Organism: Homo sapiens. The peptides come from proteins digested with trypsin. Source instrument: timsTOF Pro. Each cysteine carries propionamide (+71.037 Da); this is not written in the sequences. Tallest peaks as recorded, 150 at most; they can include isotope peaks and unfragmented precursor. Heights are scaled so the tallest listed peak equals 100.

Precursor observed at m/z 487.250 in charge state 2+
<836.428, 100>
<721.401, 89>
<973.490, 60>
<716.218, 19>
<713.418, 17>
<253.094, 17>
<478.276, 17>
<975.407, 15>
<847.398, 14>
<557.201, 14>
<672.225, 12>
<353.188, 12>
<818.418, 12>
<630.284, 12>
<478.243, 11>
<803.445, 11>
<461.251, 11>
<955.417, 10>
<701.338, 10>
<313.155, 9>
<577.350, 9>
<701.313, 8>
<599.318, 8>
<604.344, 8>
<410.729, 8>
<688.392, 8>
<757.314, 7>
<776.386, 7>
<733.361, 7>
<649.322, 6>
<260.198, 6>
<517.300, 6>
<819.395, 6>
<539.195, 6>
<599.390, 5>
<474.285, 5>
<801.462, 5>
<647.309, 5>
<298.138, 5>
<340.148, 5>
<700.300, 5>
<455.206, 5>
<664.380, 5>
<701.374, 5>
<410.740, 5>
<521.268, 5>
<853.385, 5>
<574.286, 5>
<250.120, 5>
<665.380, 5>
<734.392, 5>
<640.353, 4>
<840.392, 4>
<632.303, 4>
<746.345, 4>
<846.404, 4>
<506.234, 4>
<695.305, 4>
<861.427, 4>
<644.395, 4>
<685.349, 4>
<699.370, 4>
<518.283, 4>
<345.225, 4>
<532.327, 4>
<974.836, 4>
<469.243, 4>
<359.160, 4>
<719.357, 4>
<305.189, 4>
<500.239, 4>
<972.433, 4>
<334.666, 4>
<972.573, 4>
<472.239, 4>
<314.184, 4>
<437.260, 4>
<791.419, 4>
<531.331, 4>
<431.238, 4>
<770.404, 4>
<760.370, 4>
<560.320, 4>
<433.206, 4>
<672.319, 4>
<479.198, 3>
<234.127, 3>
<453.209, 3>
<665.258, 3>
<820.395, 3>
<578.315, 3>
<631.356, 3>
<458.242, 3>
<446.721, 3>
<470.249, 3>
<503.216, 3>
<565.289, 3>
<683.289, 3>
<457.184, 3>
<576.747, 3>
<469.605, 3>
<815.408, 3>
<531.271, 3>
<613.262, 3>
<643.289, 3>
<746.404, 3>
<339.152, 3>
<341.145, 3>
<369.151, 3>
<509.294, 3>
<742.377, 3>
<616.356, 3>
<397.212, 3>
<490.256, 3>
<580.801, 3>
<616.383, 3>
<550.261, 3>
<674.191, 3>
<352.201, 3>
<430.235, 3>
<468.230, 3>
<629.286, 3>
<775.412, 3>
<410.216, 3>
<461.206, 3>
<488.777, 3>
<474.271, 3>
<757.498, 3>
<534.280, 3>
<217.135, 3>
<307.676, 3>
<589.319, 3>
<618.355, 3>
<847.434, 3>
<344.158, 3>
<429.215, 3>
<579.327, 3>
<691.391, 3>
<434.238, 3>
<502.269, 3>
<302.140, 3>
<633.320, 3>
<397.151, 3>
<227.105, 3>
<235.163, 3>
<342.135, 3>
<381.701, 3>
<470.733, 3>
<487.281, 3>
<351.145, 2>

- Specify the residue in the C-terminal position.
  Arginine, i.e. R.

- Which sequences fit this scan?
  HDGSVFGVR [0.99]

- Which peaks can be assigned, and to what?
  b2 253.094
y3-NH3 314.184
y7-H2O(2+) 352.201
internal-DGSV 359.160
a4 369.151
b4 397.151
y4-NH3 461.251
parent-H2O(2+) 478.243
y4 478.276
y5-NH3 560.320
y5 577.350
b6 643.289
y6 664.380
b7 700.300
y7 721.401
y8-H2O 818.418
y8-NH3 819.395
y8-NH3 13C 820.395
y8 836.428
parent 973.490

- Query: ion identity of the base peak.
  That's y8 at m/z 836.428, in other words the last 8 residues (DGSVFGVR), charge 1+.